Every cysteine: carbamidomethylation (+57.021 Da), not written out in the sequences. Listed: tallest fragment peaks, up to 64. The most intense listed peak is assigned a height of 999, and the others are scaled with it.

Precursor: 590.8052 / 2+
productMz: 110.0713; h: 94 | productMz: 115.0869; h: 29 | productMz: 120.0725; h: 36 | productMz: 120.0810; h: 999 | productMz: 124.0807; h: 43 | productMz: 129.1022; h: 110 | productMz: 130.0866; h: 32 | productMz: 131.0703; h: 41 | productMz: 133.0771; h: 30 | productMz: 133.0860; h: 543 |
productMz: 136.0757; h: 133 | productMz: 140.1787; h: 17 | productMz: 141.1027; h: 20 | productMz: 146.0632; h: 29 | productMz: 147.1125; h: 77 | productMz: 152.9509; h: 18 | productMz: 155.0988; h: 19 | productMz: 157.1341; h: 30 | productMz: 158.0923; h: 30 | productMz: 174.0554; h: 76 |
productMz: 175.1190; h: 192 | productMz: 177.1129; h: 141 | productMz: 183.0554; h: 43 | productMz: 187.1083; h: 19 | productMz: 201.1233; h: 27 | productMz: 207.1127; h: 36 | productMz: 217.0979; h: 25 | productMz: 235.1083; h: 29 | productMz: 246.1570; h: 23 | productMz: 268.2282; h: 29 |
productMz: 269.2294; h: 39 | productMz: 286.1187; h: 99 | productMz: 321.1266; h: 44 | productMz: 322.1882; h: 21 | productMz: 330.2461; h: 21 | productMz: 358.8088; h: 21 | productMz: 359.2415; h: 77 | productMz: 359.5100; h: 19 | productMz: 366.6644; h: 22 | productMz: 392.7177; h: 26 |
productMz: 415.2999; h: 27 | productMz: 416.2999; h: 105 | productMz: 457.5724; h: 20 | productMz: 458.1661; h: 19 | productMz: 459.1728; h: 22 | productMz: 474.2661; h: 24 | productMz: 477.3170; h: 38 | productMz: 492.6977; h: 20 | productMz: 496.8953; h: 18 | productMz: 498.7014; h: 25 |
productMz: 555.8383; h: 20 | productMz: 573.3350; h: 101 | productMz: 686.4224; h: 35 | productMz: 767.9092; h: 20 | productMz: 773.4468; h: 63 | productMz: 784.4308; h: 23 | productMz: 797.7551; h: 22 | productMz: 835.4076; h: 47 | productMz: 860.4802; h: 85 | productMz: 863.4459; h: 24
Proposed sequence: [Acetyl]-MFSSLVDLAR
How sure: 0.99
Other possibilities: none
Modified residues: acetylation on the N-terminus | Calculated mass: 1179.5958 Da | Error: +0.0 ppm | Matched intensity: 46% | Bonds covered: 9 of 9 | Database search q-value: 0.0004 | Order not shown by the fragments: none
Labelled peaks:
m/z 120.0810: imm F
m/z 146.0632: a1+
m/z 158.0923: y1-NH3+
m/z 174.0554: b1+
m/z 175.1190: y1+
m/z 201.1233: int(SL)
m/z 207.1127: int(FS-CO)
m/z 217.0979: int(FS-H2O)
m/z 235.1083: int(FS)
m/z 246.1570: y2+
m/z 321.1266: b2+
m/z 359.2415: y3+
m/z 474.2661: y4+
m/z 573.3350: y5+
m/z 686.4224: y6+
m/z 773.4468: y7+
m/z 860.4802: y8+

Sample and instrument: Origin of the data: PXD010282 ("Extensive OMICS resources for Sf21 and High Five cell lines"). The study covers Spodoptera frugiperda and Trichoplusia ni. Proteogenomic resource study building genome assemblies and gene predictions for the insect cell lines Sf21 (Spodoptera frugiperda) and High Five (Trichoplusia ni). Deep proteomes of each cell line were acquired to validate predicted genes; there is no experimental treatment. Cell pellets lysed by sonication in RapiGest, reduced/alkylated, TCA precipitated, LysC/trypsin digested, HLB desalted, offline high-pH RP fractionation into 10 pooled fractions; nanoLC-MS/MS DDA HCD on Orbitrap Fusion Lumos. The sample: strain: Sf21; material: cells; extract: tryptic peptides, high pH reversed-phase prefractionated; method: MaxQuant Andromeda peak list, HCD FTMS. The digest was prepared with trypsin. These are deconvoluted peaks, so an ion of higher charge, the precursor included, can appear at its 1+ m/z.